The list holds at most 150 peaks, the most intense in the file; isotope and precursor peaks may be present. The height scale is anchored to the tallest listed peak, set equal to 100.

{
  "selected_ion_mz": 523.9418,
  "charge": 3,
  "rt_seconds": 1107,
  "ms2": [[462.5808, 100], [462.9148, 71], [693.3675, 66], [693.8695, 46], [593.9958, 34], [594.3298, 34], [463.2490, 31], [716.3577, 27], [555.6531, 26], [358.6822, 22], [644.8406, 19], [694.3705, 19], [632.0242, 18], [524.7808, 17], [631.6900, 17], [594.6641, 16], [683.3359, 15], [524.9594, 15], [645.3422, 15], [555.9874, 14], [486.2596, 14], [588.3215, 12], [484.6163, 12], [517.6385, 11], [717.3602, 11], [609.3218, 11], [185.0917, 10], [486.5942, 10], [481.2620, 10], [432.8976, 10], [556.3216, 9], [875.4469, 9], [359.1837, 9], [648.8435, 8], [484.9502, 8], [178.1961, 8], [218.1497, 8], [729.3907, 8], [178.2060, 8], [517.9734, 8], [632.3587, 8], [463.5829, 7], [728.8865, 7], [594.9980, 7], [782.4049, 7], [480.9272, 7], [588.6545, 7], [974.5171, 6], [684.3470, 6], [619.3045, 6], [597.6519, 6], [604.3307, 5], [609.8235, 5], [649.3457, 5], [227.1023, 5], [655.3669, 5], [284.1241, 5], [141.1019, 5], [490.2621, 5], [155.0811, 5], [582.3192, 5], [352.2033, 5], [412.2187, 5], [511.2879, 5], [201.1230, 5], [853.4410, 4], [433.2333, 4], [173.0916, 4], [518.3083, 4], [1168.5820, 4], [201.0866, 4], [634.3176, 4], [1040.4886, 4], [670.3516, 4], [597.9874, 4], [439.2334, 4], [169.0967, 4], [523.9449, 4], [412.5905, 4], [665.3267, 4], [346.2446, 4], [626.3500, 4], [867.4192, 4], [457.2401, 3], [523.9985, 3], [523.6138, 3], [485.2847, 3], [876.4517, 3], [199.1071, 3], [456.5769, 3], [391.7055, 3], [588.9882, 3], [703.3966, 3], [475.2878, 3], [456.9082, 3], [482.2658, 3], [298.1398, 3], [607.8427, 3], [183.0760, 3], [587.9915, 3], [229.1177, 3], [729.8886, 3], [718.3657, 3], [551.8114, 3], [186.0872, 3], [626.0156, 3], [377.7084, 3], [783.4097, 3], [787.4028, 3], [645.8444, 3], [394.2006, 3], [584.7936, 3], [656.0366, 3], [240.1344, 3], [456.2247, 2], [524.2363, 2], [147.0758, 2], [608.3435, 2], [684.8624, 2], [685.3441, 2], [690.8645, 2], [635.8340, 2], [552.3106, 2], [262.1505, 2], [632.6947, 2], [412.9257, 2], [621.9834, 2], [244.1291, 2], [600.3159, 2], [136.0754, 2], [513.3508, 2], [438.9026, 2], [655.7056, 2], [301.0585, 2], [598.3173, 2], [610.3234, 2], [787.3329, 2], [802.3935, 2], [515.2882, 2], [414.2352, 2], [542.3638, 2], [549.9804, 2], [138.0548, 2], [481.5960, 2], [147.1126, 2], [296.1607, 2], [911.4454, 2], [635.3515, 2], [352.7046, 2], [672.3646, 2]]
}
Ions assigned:
ion	m/z
b2	185.09
y2-NH3	201.12
y2	218.15
internal APA	240.13
internal PAD	284.12
y3	346.24
y6 2+	352.20
y6 2+ isotope	352.70
internal PADK	412.22
internal ADKV	414.24
y13 3+	462.58
y13 3+ isotope	462.91
y13 3+ 2nd isotope	463.25
y13 3+ 3rd isotope	463.58
y4	475.29
y14 3+	486.26
y14 3+ isotope	486.59
internal PADKV	511.29
p 3+	523.94
y10 2+	551.81
y10 2+ isotope	552.31
y11-H2O 2+	600.32
y5	604.33
y11 2+	609.32
y11 2+ isotope	609.82
y11 2+ 2nd isotope	610.32
y12-H2O 2+	635.83
y12 2+	644.84
y12 2+ isotope	645.34
y12 2+ 2nd isotope	645.84
y13 2+	693.37
y13 2+ isotope	693.87
y13 2+ 2nd isotope	694.37
y6	703.40
y14 2+	728.89
y14 2+ isotope	729.39
y14 2+ 2nd isotope	729.89
b9	867.42
y8	875.45
y8 isotope	876.45
y9	974.52
Best candidate: (ac)-AAPADKVGDVEEKKA (0.99)
Modifications: acetylation on the N-terminus
Precursor mass error: -0.7 ppm
Matched intensity: 45%
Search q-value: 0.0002

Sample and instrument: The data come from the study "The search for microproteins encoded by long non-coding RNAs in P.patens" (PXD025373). Taxon: Physcomitrium patens. The sample: material: gametophore; extract: endogenous peptides. Protease digestion: not performed. MS/MS on Q Exactive HF, fragmentation by HCD.